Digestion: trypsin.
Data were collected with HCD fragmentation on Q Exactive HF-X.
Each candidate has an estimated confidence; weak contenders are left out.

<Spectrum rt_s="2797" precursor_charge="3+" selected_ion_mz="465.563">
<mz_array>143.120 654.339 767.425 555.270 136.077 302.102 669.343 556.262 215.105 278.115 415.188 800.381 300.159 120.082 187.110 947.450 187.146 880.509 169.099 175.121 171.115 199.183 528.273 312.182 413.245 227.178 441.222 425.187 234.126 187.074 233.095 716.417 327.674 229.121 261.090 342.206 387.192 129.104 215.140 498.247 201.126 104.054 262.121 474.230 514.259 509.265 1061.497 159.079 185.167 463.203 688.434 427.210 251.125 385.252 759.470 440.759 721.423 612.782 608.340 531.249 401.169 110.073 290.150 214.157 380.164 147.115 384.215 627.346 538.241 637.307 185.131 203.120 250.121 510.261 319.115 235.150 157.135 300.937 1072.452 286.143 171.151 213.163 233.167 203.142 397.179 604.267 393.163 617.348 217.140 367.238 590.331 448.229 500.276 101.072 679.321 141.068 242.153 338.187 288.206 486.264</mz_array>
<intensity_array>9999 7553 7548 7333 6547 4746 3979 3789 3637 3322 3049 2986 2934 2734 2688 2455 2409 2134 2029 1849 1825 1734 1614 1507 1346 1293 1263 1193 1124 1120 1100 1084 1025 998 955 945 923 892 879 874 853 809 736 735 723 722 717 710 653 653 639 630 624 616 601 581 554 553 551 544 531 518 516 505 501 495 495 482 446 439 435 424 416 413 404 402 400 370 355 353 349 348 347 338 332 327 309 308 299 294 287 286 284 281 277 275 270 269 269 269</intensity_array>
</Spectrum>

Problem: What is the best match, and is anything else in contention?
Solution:
1. AVYNFMLDEHR (0.99)

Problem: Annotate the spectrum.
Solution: {"143.120": "a2", "136.077": "immonium Y", "669.343": "y5", "800.381": "y6", "120.082": "immonium F", "947.450": "y7", "175.121": "y1", "171.115": "b2", "312.182": "y2", "441.222": "y3", "425.187": "int. YNF", "104.054": "immonium M", "474.230": "y7^2+", "1061.497": "y8", "612.782": "y9^2+", "531.249": "y8^2+", "110.073": "immonium H", "538.241": "y4-H2O", "604.267": "y9-NH3^2+", "393.163": "int. NFM", "448.229": "b4"}

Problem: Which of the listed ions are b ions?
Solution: b2 and b4.

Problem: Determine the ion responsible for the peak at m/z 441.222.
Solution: The peak at m/z 441.222 is assigned to y3, which represents the last 3 residues (EHR), charge 1+.